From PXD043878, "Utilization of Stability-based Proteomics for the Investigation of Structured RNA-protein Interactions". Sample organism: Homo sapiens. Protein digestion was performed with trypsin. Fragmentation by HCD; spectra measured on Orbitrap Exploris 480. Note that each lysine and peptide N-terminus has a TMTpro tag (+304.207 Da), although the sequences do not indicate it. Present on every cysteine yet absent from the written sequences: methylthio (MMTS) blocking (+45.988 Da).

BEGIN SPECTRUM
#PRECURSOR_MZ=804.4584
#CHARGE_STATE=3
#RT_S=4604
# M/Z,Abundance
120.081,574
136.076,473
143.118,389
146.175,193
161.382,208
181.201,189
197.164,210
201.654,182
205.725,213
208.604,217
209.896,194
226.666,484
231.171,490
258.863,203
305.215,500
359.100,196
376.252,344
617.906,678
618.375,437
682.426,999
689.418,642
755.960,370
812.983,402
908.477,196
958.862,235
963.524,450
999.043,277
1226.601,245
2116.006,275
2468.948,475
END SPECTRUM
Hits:
1) AIEALKEFNEDGALAVL (99%)
Modifications: only the fixed ones; Theoretical neutral mass: 2410.3605 Da; Mass error: -2.9 ppm; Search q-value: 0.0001; Precursor neutral mass: 2410.353 Da; Peptide ends: one end was not made by the enzyme
Marked peaks:
Imm-F: 120.081
y2: 231.171
tag ion: 305.215
b1: 376.252
b6++: 617.906
b3: 618.375
b7++: 682.426
b4: 689.418
b8++: 755.960
b9++: 812.983
b12++: 963.524
b13++: 999.043